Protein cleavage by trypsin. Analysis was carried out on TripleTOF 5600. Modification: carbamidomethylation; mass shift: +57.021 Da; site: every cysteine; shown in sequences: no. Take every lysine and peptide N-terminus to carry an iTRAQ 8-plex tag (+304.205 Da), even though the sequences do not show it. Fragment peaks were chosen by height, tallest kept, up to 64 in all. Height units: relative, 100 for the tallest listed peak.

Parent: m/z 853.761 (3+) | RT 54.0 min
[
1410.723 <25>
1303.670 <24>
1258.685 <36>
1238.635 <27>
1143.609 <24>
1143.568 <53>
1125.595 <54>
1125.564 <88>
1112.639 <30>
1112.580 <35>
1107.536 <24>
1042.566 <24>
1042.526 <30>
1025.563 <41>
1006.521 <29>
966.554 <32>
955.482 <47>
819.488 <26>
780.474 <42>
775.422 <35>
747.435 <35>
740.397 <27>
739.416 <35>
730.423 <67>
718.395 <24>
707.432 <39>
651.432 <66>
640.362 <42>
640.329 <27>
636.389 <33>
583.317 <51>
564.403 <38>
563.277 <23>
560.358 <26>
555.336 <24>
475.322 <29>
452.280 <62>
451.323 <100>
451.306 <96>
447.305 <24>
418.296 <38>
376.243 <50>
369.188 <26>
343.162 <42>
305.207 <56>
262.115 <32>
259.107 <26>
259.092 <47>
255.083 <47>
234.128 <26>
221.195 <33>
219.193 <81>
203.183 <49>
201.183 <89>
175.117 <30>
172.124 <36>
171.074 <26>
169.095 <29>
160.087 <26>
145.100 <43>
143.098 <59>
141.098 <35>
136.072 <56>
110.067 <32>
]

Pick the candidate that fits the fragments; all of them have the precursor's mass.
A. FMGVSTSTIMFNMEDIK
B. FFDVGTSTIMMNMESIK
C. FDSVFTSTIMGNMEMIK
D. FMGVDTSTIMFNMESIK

D, peptide FMGVDTSTIMFNMESIK.

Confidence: 0.99
Peak labels: 451.323 [y1]; 452.280 [b1]; 555.336 [a2]; 564.403 [y2]; 583.317 [b2]; 651.432 [y3]; 739.416 [b4]; 780.474 [y4]; 955.482 [b6]; 1025.563 [y6]; 1042.526 [b7]; 1125.564 [b8-18]; 1143.568 [b8]; 1238.635 [b9-18]; 1303.670 [y8]